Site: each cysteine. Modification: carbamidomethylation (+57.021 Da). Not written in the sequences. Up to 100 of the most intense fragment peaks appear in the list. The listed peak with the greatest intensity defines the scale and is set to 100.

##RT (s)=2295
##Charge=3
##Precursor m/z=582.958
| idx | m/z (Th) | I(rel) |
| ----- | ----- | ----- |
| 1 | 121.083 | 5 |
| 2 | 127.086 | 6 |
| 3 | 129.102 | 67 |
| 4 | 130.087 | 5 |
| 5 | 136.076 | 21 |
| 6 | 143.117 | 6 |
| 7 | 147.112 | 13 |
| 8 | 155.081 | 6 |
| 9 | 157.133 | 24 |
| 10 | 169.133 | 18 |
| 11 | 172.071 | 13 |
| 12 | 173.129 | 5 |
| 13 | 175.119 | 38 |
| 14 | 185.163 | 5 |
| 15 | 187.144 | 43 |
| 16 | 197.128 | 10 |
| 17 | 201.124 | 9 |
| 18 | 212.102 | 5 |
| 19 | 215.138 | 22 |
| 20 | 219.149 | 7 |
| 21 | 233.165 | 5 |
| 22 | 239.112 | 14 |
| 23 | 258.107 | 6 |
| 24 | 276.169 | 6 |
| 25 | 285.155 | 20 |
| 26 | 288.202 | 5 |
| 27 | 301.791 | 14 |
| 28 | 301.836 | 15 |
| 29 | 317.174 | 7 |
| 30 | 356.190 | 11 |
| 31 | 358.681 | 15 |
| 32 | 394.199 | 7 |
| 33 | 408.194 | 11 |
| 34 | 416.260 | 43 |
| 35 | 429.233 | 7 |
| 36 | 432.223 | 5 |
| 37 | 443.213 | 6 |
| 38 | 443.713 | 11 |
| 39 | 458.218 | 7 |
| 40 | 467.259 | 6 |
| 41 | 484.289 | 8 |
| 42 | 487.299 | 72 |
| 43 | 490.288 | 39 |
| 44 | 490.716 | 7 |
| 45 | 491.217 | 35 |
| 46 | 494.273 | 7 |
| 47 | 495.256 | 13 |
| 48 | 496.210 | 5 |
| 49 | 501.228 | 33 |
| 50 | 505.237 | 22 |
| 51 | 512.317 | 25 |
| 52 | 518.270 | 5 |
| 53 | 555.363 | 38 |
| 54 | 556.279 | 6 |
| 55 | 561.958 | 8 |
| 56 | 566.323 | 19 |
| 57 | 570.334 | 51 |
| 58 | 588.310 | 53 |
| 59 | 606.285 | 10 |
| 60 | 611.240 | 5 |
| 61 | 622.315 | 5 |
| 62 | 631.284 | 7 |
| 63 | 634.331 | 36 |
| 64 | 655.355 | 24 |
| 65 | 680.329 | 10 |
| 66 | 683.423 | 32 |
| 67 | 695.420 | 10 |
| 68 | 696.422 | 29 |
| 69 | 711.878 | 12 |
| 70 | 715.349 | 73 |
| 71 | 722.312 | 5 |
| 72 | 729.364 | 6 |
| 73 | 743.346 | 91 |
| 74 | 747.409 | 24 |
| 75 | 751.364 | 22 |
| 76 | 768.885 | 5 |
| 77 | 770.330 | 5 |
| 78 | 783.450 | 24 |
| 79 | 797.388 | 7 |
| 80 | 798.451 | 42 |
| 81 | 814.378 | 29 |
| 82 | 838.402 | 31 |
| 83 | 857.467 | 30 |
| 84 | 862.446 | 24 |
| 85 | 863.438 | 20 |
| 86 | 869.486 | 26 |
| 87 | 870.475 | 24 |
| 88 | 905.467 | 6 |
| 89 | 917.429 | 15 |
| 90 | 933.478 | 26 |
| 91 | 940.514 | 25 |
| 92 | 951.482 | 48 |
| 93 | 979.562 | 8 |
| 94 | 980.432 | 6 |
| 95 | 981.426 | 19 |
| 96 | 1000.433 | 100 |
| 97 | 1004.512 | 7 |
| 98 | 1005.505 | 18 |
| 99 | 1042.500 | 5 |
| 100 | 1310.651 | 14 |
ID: GGFKDTHAADLM(+15.99)AGALR, 0.99
Molecular formula: C74H119N23O24S
Calculated monoisotopic mass: 1745.8519 Da
Bonds covered: 11 of 16
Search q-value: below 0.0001
Residues the ladder does not order: G1-D5, G14-A15
Ions assigned: y1 (175.119), y2 (288.202), y4 (416.260), y5 (487.299), y6 (634.331), y7 (747.409), y8 (862.446), y9 (933.478), y10 (1004.512), b5 (505.237), b6 (606.285), b7 (743.346), b8 (814.378), b9^2 (443.213), b10 (1000.433), y6-64 (570.334), y9-64 (869.486), y10-64 (940.514), a7 (715.349), AAD internal (258.107)

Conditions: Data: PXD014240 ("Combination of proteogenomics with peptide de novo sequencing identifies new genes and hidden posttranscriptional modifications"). The sample was taken from Sordaria macrospora. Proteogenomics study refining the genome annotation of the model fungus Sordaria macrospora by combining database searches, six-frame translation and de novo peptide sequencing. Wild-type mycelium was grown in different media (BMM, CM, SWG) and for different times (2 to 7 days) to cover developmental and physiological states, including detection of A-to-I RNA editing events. Recorded for this sample: strain: R19027 (wild type); genotype: wild type; genome: PRJNA391581; material: mycelium; time: 7 days; medium: BMM liquid medium; method: trypsin digestion, pH 8. The proteins were cleaved with trypsin.